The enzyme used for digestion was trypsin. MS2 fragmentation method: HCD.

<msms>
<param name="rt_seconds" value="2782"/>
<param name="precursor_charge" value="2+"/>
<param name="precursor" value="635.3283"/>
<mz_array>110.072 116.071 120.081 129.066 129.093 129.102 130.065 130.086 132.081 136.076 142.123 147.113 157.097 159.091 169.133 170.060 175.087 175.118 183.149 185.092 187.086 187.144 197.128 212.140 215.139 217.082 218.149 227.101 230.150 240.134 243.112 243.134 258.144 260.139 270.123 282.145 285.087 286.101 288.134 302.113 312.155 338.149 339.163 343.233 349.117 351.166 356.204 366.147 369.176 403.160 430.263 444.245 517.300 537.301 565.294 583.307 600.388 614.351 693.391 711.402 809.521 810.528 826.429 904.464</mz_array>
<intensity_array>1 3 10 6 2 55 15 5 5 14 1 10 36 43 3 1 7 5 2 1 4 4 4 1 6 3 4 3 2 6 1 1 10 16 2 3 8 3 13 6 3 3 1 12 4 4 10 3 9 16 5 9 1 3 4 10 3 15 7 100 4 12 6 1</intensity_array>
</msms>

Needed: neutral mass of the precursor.
In daltons, 1268.642, from (m/z − 1.00728) × 2.

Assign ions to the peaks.
y1 147.11, y3 343.23, y4 430.26, y5 517.30, y6 614.35, y7 711.40, y7++ 356.20, y8 826.43, b1 157.10, b2 258.14, y1-NH3 130.09, y7-H2O 693.39, b2-H2O 240.13, a1 129.10, a2 230.15, internal-PV-CO 169.13, internal-PS 185.09, internal-PV 197.13, internal-TW-CO 260.14, internal-TW-H2O 270.12, internal-PPS 282.15, internal-TW 288.13, internal-WD 302.11, internal-PPSS 369.18, internal-TWD 403.16, internal-PPSSPV 565.29, W immonium 159.09

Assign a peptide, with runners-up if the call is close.
[+43.0058]-ITWDPPSSPVK
Est. probability: 0.99

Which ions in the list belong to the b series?
b1 and b2.

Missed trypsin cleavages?
Count: 0.